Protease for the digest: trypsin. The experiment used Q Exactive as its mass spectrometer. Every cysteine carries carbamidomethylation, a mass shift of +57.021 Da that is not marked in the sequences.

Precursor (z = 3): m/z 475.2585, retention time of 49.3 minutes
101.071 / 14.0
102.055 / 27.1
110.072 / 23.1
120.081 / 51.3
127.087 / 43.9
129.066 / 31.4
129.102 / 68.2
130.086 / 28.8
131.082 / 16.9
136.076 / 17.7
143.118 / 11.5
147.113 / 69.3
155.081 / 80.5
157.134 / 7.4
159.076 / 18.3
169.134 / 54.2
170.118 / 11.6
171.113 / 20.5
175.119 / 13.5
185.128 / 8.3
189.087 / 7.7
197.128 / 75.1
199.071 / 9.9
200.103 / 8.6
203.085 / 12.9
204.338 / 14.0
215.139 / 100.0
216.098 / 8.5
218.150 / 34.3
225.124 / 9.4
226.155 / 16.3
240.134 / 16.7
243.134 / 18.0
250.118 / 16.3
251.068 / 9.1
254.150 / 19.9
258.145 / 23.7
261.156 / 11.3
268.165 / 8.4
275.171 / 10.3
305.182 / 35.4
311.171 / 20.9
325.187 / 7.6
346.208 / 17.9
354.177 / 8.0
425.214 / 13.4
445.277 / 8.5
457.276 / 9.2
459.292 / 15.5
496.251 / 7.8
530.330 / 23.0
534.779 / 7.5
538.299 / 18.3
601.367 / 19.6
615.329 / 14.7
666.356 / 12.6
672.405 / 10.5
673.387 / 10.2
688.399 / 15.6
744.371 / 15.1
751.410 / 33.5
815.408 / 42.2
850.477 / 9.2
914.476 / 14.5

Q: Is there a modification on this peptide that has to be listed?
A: Yes, the peptide bears oxidation on M10.

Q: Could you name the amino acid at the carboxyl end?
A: K, that is, lysine.

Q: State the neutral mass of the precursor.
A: A neutral mass of 1422.754 Da follows from (m/z − 1.00728) × 3.

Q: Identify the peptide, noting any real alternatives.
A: EIIGPVAEHM(ox)LAK
How sure: 99%

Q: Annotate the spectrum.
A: 215.139 a2; 147.113 y1; 129.102 y1-H2O; 815.408 y7; 218.150 y2; 751.410 y7-CH4SO; 130.086 y1-NH3; 102.055 a1; 110.072 imm H; 254.150 internal GPV; 243.134 b2; 744.371 y6; 615.329 y5; 914.476 y8; 225.124 b2-H2O; 850.477 y8-CH4SO; 268.165 internal IGP; 325.187 internal GPVA; 534.779 y10 2+